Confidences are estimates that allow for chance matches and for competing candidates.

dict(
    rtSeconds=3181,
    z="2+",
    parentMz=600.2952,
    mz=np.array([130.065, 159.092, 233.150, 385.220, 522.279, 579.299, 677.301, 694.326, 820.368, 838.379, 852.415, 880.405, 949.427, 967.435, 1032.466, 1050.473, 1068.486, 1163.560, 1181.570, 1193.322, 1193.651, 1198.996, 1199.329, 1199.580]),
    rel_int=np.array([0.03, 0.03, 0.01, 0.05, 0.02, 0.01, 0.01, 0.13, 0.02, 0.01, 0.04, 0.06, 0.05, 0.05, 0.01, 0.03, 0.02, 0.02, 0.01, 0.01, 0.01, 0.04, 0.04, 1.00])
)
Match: RLDHGDWSTL 0.99
Mods: none; Formula: C52H78N16O17; Bonds covered: 7 of 9; Protein match: Cytoplasmic dynein 2 intermediate chain 2 (DYNC2I2, Q96EX3); Protein positions: 182-191; Taxon: Homo sapiens; Residues the ladder does not order: R1-D3
Assigned peaks: parent at 1199.58 | b6 at 694.33 | b7 at 880.41 | b8 at 967.44 | b8-H2O at 949.43 | b3 at 385.22 | a7 at 852.42 | b9-H2O at 1050.47 | Imm-W at 159.09 | b4 at 522.28 | b9 at 1068.49 | y2 at 233.15 | b5 at 579.30 | b6-NH3 at 677.30

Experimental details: Sample origin: Homo sapiens. Recorded for this sample: run type: fraction series; strain: SK-N-MC expressing HLA-A*02:01; material: cells; health: Ewing sarcoma; treatment: untreated; extract: HLA class I peptides (bb7.2 immunoprecipitation); fraction: 10. Undigested sample; no protease applied. MS instrument: Orbitrap Fusion.